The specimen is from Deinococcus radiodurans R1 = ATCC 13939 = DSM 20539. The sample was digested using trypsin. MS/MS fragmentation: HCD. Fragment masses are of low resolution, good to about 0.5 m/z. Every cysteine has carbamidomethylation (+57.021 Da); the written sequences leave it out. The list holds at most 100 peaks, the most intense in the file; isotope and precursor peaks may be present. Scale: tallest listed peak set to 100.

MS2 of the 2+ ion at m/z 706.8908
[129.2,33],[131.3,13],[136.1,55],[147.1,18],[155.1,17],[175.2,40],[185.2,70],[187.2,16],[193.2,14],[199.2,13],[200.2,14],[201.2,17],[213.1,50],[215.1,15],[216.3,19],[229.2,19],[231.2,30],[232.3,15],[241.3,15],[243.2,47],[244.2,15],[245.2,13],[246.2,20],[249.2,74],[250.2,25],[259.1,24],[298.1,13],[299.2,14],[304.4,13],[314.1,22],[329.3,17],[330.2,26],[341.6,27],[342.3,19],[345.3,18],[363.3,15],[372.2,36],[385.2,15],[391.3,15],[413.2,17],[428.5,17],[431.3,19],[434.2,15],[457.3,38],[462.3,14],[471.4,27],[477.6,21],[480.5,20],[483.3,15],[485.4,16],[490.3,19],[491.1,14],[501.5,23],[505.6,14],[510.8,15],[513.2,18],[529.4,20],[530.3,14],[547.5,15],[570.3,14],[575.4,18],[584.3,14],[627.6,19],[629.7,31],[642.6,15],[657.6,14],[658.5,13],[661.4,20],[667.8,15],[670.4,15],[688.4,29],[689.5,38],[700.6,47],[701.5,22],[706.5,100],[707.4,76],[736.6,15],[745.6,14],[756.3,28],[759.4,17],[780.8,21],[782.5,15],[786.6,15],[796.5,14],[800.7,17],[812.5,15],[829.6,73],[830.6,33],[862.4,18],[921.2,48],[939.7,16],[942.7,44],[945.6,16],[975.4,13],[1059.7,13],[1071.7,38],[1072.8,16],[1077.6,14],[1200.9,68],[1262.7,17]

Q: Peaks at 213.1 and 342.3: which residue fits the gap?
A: They sit 129.2 apart, and that matches glutamate (E) (residue mass 129.0).

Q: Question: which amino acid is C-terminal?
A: R (arginine).

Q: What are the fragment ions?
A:
175.2 y1
501.5 y4
629.7 y5
700.6 y6
829.6 y7
942.7 y8
1071.7 y9
1200.9 y10
657.6 y11^2+
213.1 b2
342.3 b3
471.4 b4
185.2 a2
701.5 y6 M+1
830.6 y7 M+1
1072.8 y9 M+1

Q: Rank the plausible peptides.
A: VLEELEAQNVLR - firm

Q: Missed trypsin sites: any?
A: None.

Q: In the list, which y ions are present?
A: y1, y4, y5, y6, y7, y8, y9, y10 and y11.